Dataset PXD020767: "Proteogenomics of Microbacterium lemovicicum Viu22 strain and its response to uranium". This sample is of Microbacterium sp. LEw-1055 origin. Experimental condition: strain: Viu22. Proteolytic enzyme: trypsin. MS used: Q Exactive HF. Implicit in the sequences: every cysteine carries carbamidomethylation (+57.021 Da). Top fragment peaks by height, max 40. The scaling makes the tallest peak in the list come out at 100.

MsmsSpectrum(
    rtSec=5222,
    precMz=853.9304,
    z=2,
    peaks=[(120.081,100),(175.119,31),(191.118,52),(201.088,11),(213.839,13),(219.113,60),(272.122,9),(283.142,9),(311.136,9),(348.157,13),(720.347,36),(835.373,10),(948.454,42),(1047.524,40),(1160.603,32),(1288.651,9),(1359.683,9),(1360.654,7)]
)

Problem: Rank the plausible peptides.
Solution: FAEAGALVIDNSSAWR
P(correct): 0.99
Alternative assignments: n/a

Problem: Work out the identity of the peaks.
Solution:
y_1	175.119
y_6	720.347
y_7	835.373
y_8	948.454
y_9	1047.524
y_10	1160.603
y_12	1288.651
y_13	1359.683
b_2	219.113
b_3	348.157
a_2	191.118
internal-AE	201.088
internal-AEA	272.122
Imm-F	120.081

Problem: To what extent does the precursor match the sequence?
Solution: m/z (calc) = 853.9285; error = +2.3 ppm.

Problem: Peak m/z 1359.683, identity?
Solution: At m/z 1359.683 the ion is y_13, which denotes the last 13 residues (AGALVIDNSSAWR), charge 1+.